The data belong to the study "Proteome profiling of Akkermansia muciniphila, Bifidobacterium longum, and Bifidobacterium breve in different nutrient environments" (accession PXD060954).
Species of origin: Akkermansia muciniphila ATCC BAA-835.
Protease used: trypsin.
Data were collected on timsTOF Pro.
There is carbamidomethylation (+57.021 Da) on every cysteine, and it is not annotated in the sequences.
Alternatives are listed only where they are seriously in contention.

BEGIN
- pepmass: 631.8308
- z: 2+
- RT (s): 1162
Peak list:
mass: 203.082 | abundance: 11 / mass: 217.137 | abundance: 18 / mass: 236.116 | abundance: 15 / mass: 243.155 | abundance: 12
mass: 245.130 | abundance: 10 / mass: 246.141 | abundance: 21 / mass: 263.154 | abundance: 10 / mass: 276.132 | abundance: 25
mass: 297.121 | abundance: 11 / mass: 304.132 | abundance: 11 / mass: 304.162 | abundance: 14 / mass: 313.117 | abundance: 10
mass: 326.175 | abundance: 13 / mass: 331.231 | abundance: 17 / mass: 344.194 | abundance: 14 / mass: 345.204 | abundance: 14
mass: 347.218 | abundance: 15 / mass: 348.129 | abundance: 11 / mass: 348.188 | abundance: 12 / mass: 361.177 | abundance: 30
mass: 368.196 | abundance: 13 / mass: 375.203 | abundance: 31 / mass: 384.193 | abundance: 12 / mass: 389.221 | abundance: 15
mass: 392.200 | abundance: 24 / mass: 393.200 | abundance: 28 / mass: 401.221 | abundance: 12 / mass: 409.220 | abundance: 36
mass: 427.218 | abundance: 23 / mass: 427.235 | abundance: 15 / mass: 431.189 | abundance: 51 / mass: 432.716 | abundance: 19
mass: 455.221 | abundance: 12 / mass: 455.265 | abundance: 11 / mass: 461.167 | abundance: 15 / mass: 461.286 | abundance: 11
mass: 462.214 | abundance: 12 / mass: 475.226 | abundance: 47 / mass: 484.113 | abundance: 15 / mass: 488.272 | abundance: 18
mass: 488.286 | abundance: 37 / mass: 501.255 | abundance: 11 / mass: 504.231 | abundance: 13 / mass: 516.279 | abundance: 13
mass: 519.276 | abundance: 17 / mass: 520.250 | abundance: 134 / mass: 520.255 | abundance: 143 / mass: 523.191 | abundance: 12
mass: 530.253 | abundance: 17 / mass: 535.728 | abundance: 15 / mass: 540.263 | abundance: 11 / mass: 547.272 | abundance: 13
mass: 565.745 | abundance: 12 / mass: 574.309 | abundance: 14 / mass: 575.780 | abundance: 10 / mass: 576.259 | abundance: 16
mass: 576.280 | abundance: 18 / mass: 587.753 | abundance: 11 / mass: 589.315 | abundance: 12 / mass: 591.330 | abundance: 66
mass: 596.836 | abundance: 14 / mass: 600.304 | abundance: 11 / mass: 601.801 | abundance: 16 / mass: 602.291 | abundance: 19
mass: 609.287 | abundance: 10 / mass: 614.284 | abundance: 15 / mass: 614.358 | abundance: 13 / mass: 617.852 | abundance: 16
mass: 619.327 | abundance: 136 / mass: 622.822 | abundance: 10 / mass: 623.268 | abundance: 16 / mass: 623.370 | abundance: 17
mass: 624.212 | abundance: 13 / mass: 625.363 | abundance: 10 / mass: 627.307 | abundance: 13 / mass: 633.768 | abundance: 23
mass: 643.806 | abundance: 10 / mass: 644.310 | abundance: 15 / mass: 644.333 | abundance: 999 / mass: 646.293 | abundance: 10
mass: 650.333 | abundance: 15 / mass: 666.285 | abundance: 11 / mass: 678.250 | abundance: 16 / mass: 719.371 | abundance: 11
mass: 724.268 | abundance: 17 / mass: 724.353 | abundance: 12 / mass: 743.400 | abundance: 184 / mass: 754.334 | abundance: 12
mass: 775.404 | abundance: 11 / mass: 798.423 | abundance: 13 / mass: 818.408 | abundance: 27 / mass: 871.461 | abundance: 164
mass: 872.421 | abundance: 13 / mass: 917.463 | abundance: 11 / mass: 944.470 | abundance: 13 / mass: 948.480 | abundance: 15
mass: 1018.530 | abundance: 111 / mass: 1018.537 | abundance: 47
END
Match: MLFQVPVSGER (0.99)
Cleavages seen: 6 of 10; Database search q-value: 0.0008; Taxon: Akkermansia muciniphila; Neutral mass: 1261.647 Da; Residues whose order the peaks leave open: M1-L2, P6-S8, E10-R11
Fragment annotation: 217.137 = a2, 245.130 = b2, 276.132 = int(FQ), 304.162 = y2, 361.177 = y3, 375.203 = int(FQV), 392.200 = b3, 427.235 = y8-H2O++, 431.189 = y4-NH3, 488.286 = int(LFQV), 501.255 = y9-NH3++, 520.255 = b4, 530.253 = y5-NH3, 591.330 = a5, 602.291 = b5-NH3, 619.327 = b5, 622.822 = p-H2O++, 627.307 = y6-NH3, 644.333 = y6, 743.400 = y7, 798.423 = b7-NH3, 871.461 = y8, 1018.530 = y9